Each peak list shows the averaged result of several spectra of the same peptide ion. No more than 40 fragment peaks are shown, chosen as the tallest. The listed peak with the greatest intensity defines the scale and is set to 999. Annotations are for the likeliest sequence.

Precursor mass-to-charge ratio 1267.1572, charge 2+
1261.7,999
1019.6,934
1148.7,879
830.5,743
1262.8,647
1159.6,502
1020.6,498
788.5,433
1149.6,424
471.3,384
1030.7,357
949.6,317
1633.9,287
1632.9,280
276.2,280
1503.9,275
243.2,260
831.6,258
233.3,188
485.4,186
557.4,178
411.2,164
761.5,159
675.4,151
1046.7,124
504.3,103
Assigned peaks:
y9: 1019.6
y10 +E: 1148.7
y11 +L: 1261.7
y13 +EI: 1503.9
y14 +E: 1632.9
b7: 788.5
b9 +LE: 1030.7
b10 +E: 1159.6
y7-NH3: 830.5
b4-H2O: 471.3
y7-NH3 isotope: 831.6
y9 isotope: 1020.6
y10 isotope: 1149.6
y11 isotope: 1262.8
y14 isotope: 1633.9
Candidates:
1. EVLFLGELEEILEATQPAEFQK: 0.90
Calculated monoisotopic mass: 2532.2999 Da | Backbone bonds with an ion: 7 of 21 | Stretches of unproven order: E1-E7, A14-K22

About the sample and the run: The sample derives from Zea mays. Precursors were fragmented using HCD. Low-resolution MS/MS; allow 0.5 m/z on fragment masses.